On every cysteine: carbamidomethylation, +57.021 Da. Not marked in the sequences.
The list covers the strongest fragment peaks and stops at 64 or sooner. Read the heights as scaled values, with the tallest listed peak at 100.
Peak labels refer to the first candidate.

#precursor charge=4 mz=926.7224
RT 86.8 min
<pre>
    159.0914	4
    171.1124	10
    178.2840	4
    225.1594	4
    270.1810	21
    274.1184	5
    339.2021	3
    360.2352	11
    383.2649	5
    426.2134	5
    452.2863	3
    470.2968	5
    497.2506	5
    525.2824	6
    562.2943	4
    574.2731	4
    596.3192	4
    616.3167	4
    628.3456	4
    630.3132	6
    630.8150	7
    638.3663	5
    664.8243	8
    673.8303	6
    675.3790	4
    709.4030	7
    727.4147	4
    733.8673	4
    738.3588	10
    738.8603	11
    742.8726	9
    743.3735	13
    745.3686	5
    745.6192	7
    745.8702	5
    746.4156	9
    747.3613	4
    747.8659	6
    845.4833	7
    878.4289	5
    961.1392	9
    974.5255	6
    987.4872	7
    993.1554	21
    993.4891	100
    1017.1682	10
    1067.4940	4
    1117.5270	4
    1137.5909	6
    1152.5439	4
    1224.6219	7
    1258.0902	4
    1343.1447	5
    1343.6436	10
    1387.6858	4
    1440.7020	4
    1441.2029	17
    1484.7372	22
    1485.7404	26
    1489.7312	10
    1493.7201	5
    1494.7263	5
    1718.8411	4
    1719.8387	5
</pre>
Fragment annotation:
- 360.2352: y3 +KGR
- 159.0914: y4(3+) +D
- 562.2943: y5 +S
- 675.3790: y6 +L
- 746.4156: y7 +A
- 845.4833: y8 +V
- 974.5255: y9 +E
- 1137.5909: y10 +Y
- 1224.6219: y11 +S
- 1387.6858: y12 +Y
- 1484.7372: y13 +P
- 742.8726: y13(2+)
- 1718.8411: y15 +SF
- 630.3132: y17(3+) +GL
- 1440.7020: y27(2+)
- 993.1554: y28(3+) +P
- 171.1124: b2 +AV
- 270.1810: b3 +V
- 383.2649: b4 +L
- 470.2968: b5 +S
- 727.4147: b7 +WA
- 733.8673: y13-H2O(2+)
- 452.2863: b5-H2O
- 638.3663: b6-H2O
- 709.4030: b7-H2O
- 743.3735: y13(2+) iso1
- 1485.7404: y13 iso1
- 1719.8387: y15 iso1
Shortlist:
#1 AVVLSWAPPVGLSCGPHSGLSFPYSYEVALSDKGR (0.99)
Modifications: only the fixed ones
Calculated mass: 3702.8505 Da
Matched intensity: 43%
Bonds covered: 19 of 34
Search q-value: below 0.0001
Measured neutral mass: 3702.860 Da

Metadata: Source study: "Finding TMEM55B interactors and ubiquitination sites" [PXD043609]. The sample was sourced from Homo sapiens. Digestion protease: trypsin. Instrument: Orbitrap Fusion Lumos; fragmentation: HCD.